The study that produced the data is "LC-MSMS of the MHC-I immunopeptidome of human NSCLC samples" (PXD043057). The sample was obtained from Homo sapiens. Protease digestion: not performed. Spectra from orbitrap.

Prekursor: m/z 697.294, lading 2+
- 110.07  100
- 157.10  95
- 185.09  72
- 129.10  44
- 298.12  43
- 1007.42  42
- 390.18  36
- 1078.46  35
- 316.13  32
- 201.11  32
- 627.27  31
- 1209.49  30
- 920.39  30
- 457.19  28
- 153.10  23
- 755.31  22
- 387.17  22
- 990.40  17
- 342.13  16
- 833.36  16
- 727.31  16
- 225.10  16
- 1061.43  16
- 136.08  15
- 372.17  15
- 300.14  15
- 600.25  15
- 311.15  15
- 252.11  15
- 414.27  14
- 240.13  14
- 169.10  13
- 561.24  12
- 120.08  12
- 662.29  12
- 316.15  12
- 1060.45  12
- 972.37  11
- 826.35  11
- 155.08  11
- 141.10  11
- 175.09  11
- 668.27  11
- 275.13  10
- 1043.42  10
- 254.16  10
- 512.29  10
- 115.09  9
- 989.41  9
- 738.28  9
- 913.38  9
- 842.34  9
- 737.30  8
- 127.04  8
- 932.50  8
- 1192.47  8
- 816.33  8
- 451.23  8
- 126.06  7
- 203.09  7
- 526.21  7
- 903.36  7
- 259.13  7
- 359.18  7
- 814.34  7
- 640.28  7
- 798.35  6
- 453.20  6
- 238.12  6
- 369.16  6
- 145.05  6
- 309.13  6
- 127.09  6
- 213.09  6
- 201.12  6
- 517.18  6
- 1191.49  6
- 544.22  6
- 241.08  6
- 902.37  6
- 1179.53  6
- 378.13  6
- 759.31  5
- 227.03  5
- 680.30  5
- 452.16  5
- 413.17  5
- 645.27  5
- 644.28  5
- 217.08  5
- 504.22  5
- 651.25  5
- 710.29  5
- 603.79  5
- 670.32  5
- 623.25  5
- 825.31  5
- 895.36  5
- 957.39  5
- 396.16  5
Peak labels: 390.18 -> y(3) +HSF, 504.22 -> y(4) +N, 662.29 -> y(6) +TG, 920.39 -> y(9) +SGN, 1007.42 -> y(10) +S, 1078.46 -> y(11) +A, 1209.49 -> y(12) +M, 185.09 -> b(2) +SP, 316.13 -> b(3) +M, 387.17 -> b(4) +A, 372.17 -> y(3)-H2O, 544.22 -> y(5)-NH3, 644.28 -> y(6)-H2O, 645.27 -> y(6)-NH3, 759.31 -> y(7)-NH3, 902.37 -> y(9)-H2O, 903.36 -> y(9)-NH3, 989.41 -> y(10)-H2O, 990.40 -> y(10)-NH3, 1060.45 -> y(11)-H2O, 1061.43 -> y(11)-NH3, 1191.49 -> y(12)-H2O, 1192.47 -> y(12)-NH3, 298.12 -> b(3)-H2O, 369.16 -> b(4)-H2O, 157.10 -> a(2), 359.18 -> a(4), 175.09 -> int(MA-CO), 203.09 -> int(MA), 225.10 -> int(HS), 252.11 -> int(NH), 300.14 -> int(PMA), 309.13 -> int(GNH), 396.16 -> int(GNHS), 110.07 -> immonium H, 120.08 -> immonium F
Matches:
* SPMASSGNTGNHSF: 99%
Mods: none | Molecular formula: C56H84N18O22S | Theoretical neutral mass: 1392.5728 Da | Source protein: Nuclear receptor coactivator 3 (NCOA3, Q9Y6Q9) | Taxon: Homo sapiens | Observed mass: 1392.573 Da